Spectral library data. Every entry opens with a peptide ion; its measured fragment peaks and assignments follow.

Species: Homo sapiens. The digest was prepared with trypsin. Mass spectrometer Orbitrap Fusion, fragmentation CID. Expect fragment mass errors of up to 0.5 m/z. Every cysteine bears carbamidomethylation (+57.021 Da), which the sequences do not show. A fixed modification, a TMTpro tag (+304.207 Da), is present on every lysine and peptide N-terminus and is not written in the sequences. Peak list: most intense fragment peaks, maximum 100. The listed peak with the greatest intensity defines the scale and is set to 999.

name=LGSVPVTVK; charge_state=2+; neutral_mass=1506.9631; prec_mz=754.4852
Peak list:
392.2;129 418.3;204[b1+] 451.3;843[y1+] 452.3;167[y1+ 13C] 508.3;545
550.4;201[y2+] 562.3;204[b3+] 595.6;138 607.4;354 619.4;134
631.7;140 633.5;173 643.5;176[b4-H2O+] 644.6;138 648.8;154
649.7;220 651.5;404[y3+] 660.3;148 661.4;959[b4+] 662.4;283[b4+ 13C]
677.3;395 682.1;144 684.3;223 690.3;339 694.4;276
696.4;270 706.7;267 708.9;146 713.1;198 716.8;264
717.8;128 718.9;665 719.8;235 720.5;387 722.4;331
723.4;231 724.6;212 726.9;164 727.8;145 729.5;128
730.6;282 732.8;291 733.6;902 734.6;330 736.5;559
738.1;145 739.2;251 741.6;193 742.6;452 743.8;210
744.7;185 745.5;659[prec-H2O++] 746.7;161 748.7;207 769.6;138
786.7;133 788.0;186 789.6;448 805.7;312 806.5;156
810.1;137 811.9;185 816.8;149 819.6;150 820.7;255
830.4;218 842.2;216 846.8;161 847.6;999[y5+] 848.6;414[y5+ 13C]
857.5;297[b6+] 882.6;130 890.7;179 896.7;155 901.5;126
902.6;504 903.7;217 904.7;298 905.6;145 910.1;210
925.5;361 967.5;124 1000.6;228 1001.7;543 1018.4;152
1051.7;152 1052.9;505 1053.9;440 1054.7;212 1056.8;150
1057.7;165[b8+] 1058.6;158 1090.7;259[y8+] 1348.8;221 1349.8;276
1350.8;376 1351.8;547 1352.8;567 1353.9;541 1355.0;165
Match probability: 95%

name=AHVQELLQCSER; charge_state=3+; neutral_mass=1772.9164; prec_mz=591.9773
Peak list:
230.1;32 257.1;58 305.1;31 306.8;97[b3++] 315.2;50
356.9;57 370.9;341[b4++] 376.2;83[b1+] 391.2;54[y3+] 418.3;30
421.2;58 427.7;34 434.6;56 435.3;719[b5++] 451.2;64
452.3;42 453.4;36 460.0;50 478.0;199 479.0;138
482.9;61 485.3;42[a2+] 491.9;999[b6++] 493.2;28 512.2;31
513.3;402[b2+] 514.1;45[b2+ 13C] 534.3;56 537.4;49 538.3;29
539.2;38 540.3;96 548.5;337[b7++] 551.2;263[y4+] 552.4;52
553.2;30 556.7;55 560.0;72 562.3;50 563.6;30
569.3;36 570.5;51 571.5;53 572.5;81 573.4;102
574.5;59 575.5;67 576.6;51 577.7;29 578.4;41
579.4;66 580.5;216 581.5;57 582.5;84 583.3;70
584.6;47 586.2;364[prec-H2O+++] 598.2;64 612.3;279[b3+ or b8++] 613.3;130
614.5;35 631.5;80[y10++] 661.6;54 662.3;112[y5-NH3+] 671.6;83
679.3;497[y5+] 680.2;67[y5+ 13C] 692.4;49[b9++] 695.4;44 699.8;34[y11++]
726.8;35 740.4;35[b4+] 772.7;90 773.5;51 791.5;43
792.4;388[y6+] 793.4;109[y6+ 13C] 799.2;45 800.2;91[b11++] 801.1;115
802.2;60 808.1;697 809.2;633 810.2;911 811.0;246
811.8;37 816.5;50 817.6;51 822.6;65 823.7;60
824.4;46 825.1;38 854.9;43 905.5;182[y7+] 906.5;89[y7+ 13C]
1028.7;31 1034.6;183[y8+] 1035.6;75[y8+ 13C] 1162.7;87[y9+] 1163.6;44[y9+ 13C]
Match probability: 99%

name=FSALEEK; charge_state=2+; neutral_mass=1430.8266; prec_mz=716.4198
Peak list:
230.3;98 305.2;68 323.3;64 388.2;59 424.3;146[a1+]
451.4;537[y1+] 452.3;579[b1+] 539.4;228[b2+] 548.4;108 562.4;79[y2-H2O+]
580.4;344[y2+] 581.5;73[y2+ 13C] 582.5;68 592.4;67[b3-H2O+] 608.5;80
610.4;376[b3+] 611.3;60[b3+ 13C] 616.4;197 618.1;60 646.1;68
652.5;77 671.5;91 672.5;62 673.4;323 675.6;86
677.3;65 678.4;81 679.7;68 680.6;70 681.5;141
682.2;63 683.6;89 684.7;80 685.7;90 689.4;83
690.6;125 691.4;142[y3-H2O+] 692.6;106 693.5;69 694.2;83
695.5;239[a4+] 696.6;149 698.5;165 699.8;100 700.7;136
701.6;164 702.7;81 704.1;319 705.5;218[b4-H2O+] 706.8;74
707.7;691[prec-H2O++] 709.5;285[y3+] 710.4;99[y3+ 13C] 723.6;153[b4+] 724.5;65[b4+ 13C]
728.1;90 746.1;63 750.5;68 752.7;160 753.6;78
760.4;72 769.4;89 772.2;85 772.9;59 781.7;73
803.1;82 804.5;86[y4-H2O+] 805.6;72 821.5;63 822.6;265[y4+]
823.5;106[y4+ 13C] 831.6;59 852.5;445[b5+] 853.6;115[b5+ 13C] 858.9;113
893.6;267[y5+] 894.6;78[y5+ 13C] 897.5;96 902.9;141 903.7;130
980.6;614[y6+] 981.6;583 982.7;143 995.7;128 999.6;85
1127.7;135 1128.7;64 1200.7;62 1202.7;286 1203.8;117
1257.8;66 1259.7;75 1271.8;250 1272.8;619 1273.8;381
1274.8;664 1275.8;886 1276.8;999 1277.8;807 1278.8;156
Match probability: 99%

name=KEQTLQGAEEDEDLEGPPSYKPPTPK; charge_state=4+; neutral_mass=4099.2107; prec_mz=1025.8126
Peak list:
388.2;33 422.5;70 451.3;30[y1+] 548.4;221[y2+] 549.4;40[y2+ 13C]
574.3;93 593.3;33 605.1;76 638.5;152[y6++] 649.5;51[y3+]
669.0;139[b6++] 697.6;65 733.0;63 733.9;51 746.6;55[y4+]
747.6;33[y4+ 13C] 783.7;28 797.7;125[b9++] 812.2;51 842.9;88
843.6;700[y5+] 844.6;190[y5+ 13C] 845.5;61 860.8;543[y10++] 861.9;160
862.8;25 877.6;80 879.7;31 889.3;616[y11++] 890.3;112
919.4;112[b11++] 920.1;173 934.6;134 935.6;58 944.8;46
953.8;141[y12++] 954.4;41 984.2;97[b12++] 985.1;54 995.2;62
1010.4;111[y13++] 1011.3;37 1032.6;29 1041.9;302[b13++] 1042.6;79
1063.6;42 1068.3;44 1080.8;127 1081.5;56 1086.9;999[b21+++]
1087.9;121 1089.0;31 1098.0;186[b14++] 1098.8;177 1099.6;36
1119.3;71 1132.6;74 1154.3;47 1162.8;682[b15++] 1163.7;161
1176.8;39 1182.3;46 1185.4;93 1190.1;83[y16++] 1191.4;526[b16++]
1192.2;124 1193.0;41 1208.9;33[b5+] 1209.9;26[b5+ 13C] 1240.1;61
1254.1;28[y17++] 1255.1;36 1272.9;27 1275.9;51[y6+] 1290.8;45
1291.7;53 1309.6;60 1310.6;39 1315.1;144 1316.1;359
1317.0;70 1318.0;59 1319.4;48 1336.9;39[b6+] 1354.3;34[y19++]
1383.2;90[y20++] 1404.0;53 1404.9;56 1413.5;77 1414.4;38
1438.6;36 1460.1;29 1461.5;36 1535.8;28 1550.7;25
1551.5;27 1552.5;33 1622.8;27[y9+] 1629.3;50 1630.1;157
Match probability: 99%

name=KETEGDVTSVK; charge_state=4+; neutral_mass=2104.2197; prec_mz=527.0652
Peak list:
275.7;34[y2++] 319.4;32[y3++] 360.8;10 369.7;50 370.5;15
423.7;20 447.3;12 450.4;33 451.3;582[y1+] 452.3;106[y1+ 13C]
453.3;13 456.8;115 481.0;11 484.5;50[b3++] 490.5;225
504.1;12 505.1;11 507.5;306 509.3;51 511.7;35
513.6;508 518.3;390 520.8;13 540.5;23 546.6;999
549.4;10 550.4;123[y2+] 551.4;37[y2+ 13C] 552.5;283 635.0;80[b6++]
636.1;11 637.4;51[y3+] 638.4;20[y3+ 13C] 684.4;100[b7++] 685.0;56
711.1;15 712.3;14 725.8;13 735.2;106[b8++] 736.0;19
738.5;15 769.5;256[b9-H2O++] 770.5;39 778.7;97[b9++] 779.5;14
Match probability: 99%